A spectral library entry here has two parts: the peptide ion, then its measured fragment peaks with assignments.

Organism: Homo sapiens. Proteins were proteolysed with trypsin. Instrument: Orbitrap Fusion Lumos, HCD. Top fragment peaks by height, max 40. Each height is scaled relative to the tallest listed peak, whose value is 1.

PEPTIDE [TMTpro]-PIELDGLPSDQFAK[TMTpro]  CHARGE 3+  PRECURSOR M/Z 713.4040
Mz = 120.081 height = 0.116 ann = imm F
Mz = 178.409 height = 1.000
Mz = 185.092 height = 0.107 ann = int PS
Mz = 244.093 height = 0.114 ann = int DQ
Mz = 282.108 height = 0.097 ann = int PSD-H2O
Mz = 300.119 height = 0.227 ann = int PSD
Mz = 305.214 height = 0.111 ann = whole tag
Mz = 317.146 height = 0.175
Mz = 428.178 height = 0.283 ann = int PSDQ
Mz = 440.283 height = 0.135
Mz = 451.320 height = 0.580 ann = y1
Mz = 452.251 height = 0.090
Mz = 463.217 height = 0.154
Mz = 489.257 height = 0.098
Mz = 515.352 height = 0.281 ann = b2
Mz = 522.358 height = 0.835 ann = y2
Mz = 548.802 height = 0.199 ann = y7²⁺
Mz = 644.395 height = 0.492 ann = b3
Mz = 668.325 height = 0.152
Mz = 669.426 height = 0.431 ann = y3
Mz = 675.336 height = 0.196
Mz = 693.422 height = 0.135
Mz = 757.478 height = 0.132 ann = b4
Mz = 780.460 height = 0.085 ann = y4-NH3
Mz = 788.420 height = 0.203
Mz = 796.384 height = 0.092
Mz = 797.484 height = 0.114 ann = y4
Mz = 872.505 height = 0.272 ann = b5
Mz = 903.447 height = 0.215
Mz = 912.512 height = 0.105 ann = y5
Mz = 925.426 height = 0.106
Mz = 929.527 height = 0.934 ann = b6
Mz = 996.463 height = 0.256
Mz = 999.543 height = 0.110 ann = y6
Mz = 1014.616 height = 0.278 ann = a7
Mz = 1031.505 height = 0.323
Mz = 1042.611 height = 0.581 ann = b7
Mz = 1096.596 height = 0.284 ann = y7
Mz = 1144.589 height = 0.140
Mz = 1215.626 height = 0.090
ID confidence: firm

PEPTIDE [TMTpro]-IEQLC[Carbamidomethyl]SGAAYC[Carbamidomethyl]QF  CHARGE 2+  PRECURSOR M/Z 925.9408
Mz = 136.076 height = 0.315 ann = imm Y
Mz = 178.064 height = 0.254
Mz = 178.407 height = 0.762
Mz = 181.097 height = 0.144
Mz = 231.113 height = 0.123
Mz = 272.070 height = 0.125
Mz = 276.134 height = 0.525 ann = y2-H2O
Mz = 277.118 height = 0.462 ann = y2-NH3
Mz = 289.096 height = 0.595 ann = int C[Carbamidomethyl]Q
Mz = 294.145 height = 0.176 ann = y2
Mz = 324.101 height = 0.237 ann = int YC[Carbamidomethyl]
Mz = 390.304 height = 0.128 ann = a1
Mz = 394.746 height = 0.361
Mz = 418.299 height = 0.399 ann = b1
Mz = 429.257 height = 0.111
Mz = 436.165 height = 0.122 ann = y3-H2O
Mz = 437.149 height = 0.304 ann = y3-NH3
Mz = 454.176 height = 0.286 ann = y3
Mz = 463.767 height = 0.150
Mz = 474.761 height = 0.283
Mz = 537.783 height = 0.435
Mz = 547.342 height = 0.366 ann = b2
Mz = 675.400 height = 0.839 ann = b3
Mz = 760.489 height = 0.110 ann = a4
Mz = 788.484 height = 1.000 ann = b4
Mz = 920.520 height = 0.122 ann = a5
Mz = 948.514 height = 0.464 ann = b5
Mz = 1035.546 height = 0.202 ann = b6
Mz = 1092.568 height = 0.433 ann = b7
Mz = 1135.610 height = 0.213 ann = a8
Mz = 1163.604 height = 0.839 ann = b8
Mz = 1234.642 height = 0.895 ann = b9
Mz = 1273.752 height = 0.109
Mz = 1369.711 height = 0.109 ann = a10
Mz = 1397.705 height = 0.190 ann = b10
Mz = 1688.921 height = 0.165
Mz = 1689.920 height = 0.296
Mz = 1692.927 height = 0.146
Mz = 1693.926 height = 0.219
Mz = 1695.934 height = 0.275
ID confidence: firm

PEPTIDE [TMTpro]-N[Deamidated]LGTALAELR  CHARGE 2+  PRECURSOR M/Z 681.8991
Mz = 158.092 height = 0.025 ann = y1-NH3
Mz = 175.119 height = 0.153 ann = y1
Mz = 178.408 height = 0.145
Mz = 230.170 height = 0.057
Mz = 271.177 height = 0.049 ann = y2-NH3
Mz = 288.203 height = 0.321 ann = y2
Mz = 305.215 height = 0.042 ann = whole tag
Mz = 323.225 height = 0.052
Mz = 372.715 height = 0.047
Mz = 418.299 height = 0.026
Mz = 420.242 height = 0.414 ann = b1
Mz = 438.262 height = 0.039
Mz = 451.321 height = 0.028
Mz = 533.326 height = 0.033 ann = b2
Mz = 548.373 height = 0.025
Mz = 672.404 height = 0.029 ann = y6
Mz = 672.895 height = 0.048 ann = prec-H2O²⁺
Mz = 691.395 height = 0.034 ann = b4
Mz = 762.432 height = 0.109 ann = b5
Mz = 830.473 height = 0.067 ann = y8
Mz = 875.516 height = 0.072 ann = b6
Mz = 943.557 height = 1.000 ann = y9
Mz = 946.553 height = 0.074 ann = b7
Mz = 1012.578 height = 0.043
Mz = 1040.573 height = 0.031
Mz = 1041.560 height = 0.025
Mz = 1058.584 height = 0.095
Mz = 1075.595 height = 0.163 ann = b8
Mz = 1130.618 height = 0.028
Mz = 1133.628 height = 0.055
Mz = 1184.631 height = 0.048
Mz = 1188.661 height = 0.037
Mz = 1189.649 height = 0.033
Mz = 1190.650 height = 0.044
Mz = 1200.657 height = 0.093
Mz = 1201.655 height = 0.315
Mz = 1202.654 height = 0.401
Mz = 1205.665 height = 0.247
Mz = 1206.668 height = 0.295
Mz = 1207.672 height = 0.433
ID confidence: firm

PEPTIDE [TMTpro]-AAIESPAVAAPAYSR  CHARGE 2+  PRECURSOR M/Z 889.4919
Mz = 175.119 height = 0.050 ann = y1
Mz = 178.406 height = 1.000
Mz = 178.412 height = 0.461
Mz = 230.170 height = 0.070
Mz = 305.215 height = 0.058 ann = whole tag
Mz = 376.252 height = 0.150 ann = b1
Mz = 447.290 height = 0.170 ann = b2
Mz = 517.295 height = 0.063
Mz = 560.374 height = 0.116 ann = b3
Mz = 576.277 height = 0.042 ann = y5-NH3
Mz = 593.305 height = 0.079 ann = y5
Mz = 644.352 height = 0.103
Mz = 689.417 height = 0.104 ann = b4
Mz = 735.380 height = 0.043 ann = y7
Mz = 776.450 height = 0.105 ann = b5
Mz = 857.468 height = 0.544
Mz = 874.971 height = 0.096
Mz = 880.480 height = 0.044
Mz = 880.967 height = 0.042
Mz = 1002.539 height = 0.203 ann = y10
Mz = 1043.607 height = 0.049 ann = b8
Mz = 1089.571 height = 0.197 ann = y11
Mz = 1114.645 height = 0.050 ann = b9
Mz = 1185.682 height = 0.058 ann = b10
Mz = 1197.640 height = 0.092
Mz = 1218.615 height = 0.184 ann = y12
Mz = 1331.698 height = 0.123 ann = y13
Mz = 1402.737 height = 0.169 ann = y14
Mz = 1473.773 height = 0.062
Mz = 1548.817 height = 0.049
Mz = 1552.794 height = 0.073
Mz = 1553.795 height = 0.104
Mz = 1556.805 height = 0.060
Mz = 1557.806 height = 0.083
Mz = 1558.812 height = 0.120
Mz = 1615.844 height = 0.056
Mz = 1616.842 height = 0.237
Mz = 1617.842 height = 0.359
Mz = 1620.851 height = 0.206
Mz = 1622.861 height = 0.370
ID confidence: firm

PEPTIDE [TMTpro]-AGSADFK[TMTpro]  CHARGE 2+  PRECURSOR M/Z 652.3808
Mz = 175.119 height = 0.084
Mz = 178.409 height = 0.598
Mz = 230.170 height = 0.334
Mz = 233.180 height = 0.102
Mz = 305.214 height = 0.172 ann = whole tag
Mz = 348.256 height = 0.079 ann = a1
Mz = 376.251 height = 0.310 ann = b1
Mz = 388.288 height = 0.050
Mz = 433.273 height = 0.067 ann = b2
Mz = 451.320 height = 0.306 ann = y1
Mz = 520.305 height = 0.122 ann = b3
Mz = 566.816 height = 0.052
Mz = 591.343 height = 0.114 ann = b4
Mz = 598.388 height = 0.585 ann = y2
Mz = 620.354 height = 0.758
Mz = 620.387 height = 0.180
Mz = 643.374 height = 0.101 ann = prec-H2O²⁺
Mz = 706.369 height = 0.708 ann = b5
Mz = 713.415 height = 0.149 ann = y3
Mz = 784.453 height = 0.109 ann = y4
Mz = 826.461 height = 0.063
Mz = 853.438 height = 0.228 ann = b6
Mz = 871.486 height = 0.060 ann = y5
Mz = 897.535 height = 0.070
Mz = 928.507 height = 0.270 ann = y6
Mz = 999.545 height = 0.193
Mz = 1071.580 height = 0.119
Mz = 1074.589 height = 0.177
Mz = 1078.566 height = 0.071
Mz = 1079.563 height = 0.087
Mz = 1082.575 height = 0.061
Mz = 1083.578 height = 0.095
Mz = 1084.583 height = 0.117
Mz = 1125.600 height = 0.084
Mz = 1129.612 height = 0.070
Mz = 1141.624 height = 0.388
Mz = 1142.619 height = 0.876
Mz = 1143.615 height = 0.891
Mz = 1146.628 height = 0.542
Mz = 1147.629 height = 1.000
ID confidence: firm